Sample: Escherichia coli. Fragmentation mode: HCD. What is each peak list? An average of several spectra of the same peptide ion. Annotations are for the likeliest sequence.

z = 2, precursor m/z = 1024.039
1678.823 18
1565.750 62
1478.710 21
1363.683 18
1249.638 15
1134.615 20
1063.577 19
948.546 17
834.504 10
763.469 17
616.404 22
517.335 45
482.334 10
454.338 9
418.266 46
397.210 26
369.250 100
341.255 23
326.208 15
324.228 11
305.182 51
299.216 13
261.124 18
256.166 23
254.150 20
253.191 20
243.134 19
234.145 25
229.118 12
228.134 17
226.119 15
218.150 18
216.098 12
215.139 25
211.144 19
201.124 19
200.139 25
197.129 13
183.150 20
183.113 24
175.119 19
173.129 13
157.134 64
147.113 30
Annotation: 147.113 (y1 +K); 218.150 (y2 +A); 305.182 (y3 +S); 418.266 (y4 +L); 517.335 (y5 +V); 616.404 (y6 +V); 763.469 (y7 +F); 834.504 (y8 +A); 948.546 (y9 +N); 1063.577 (y10 +D); 1134.615 (y11 +A); 1249.638 (y12 +D); 1363.683 (y13 +N); 1478.710 (y14 +D); 1565.750 (y15 +S); 1678.823 (y16 +L); 369.250 (b4); 482.334 (b5 +L); 200.139 (y2-H2O); 201.124 (y2-NH3); 157.134 (a2); 341.255 (a4); 454.338 (a5)
Candidate peptides:
* AILALSDNDADNAFVVLSAK (confidence 0.98)
Modifications: none; Formula: C90H147N23O31; Explained intensity: 64%; Taxon: Escherichia coli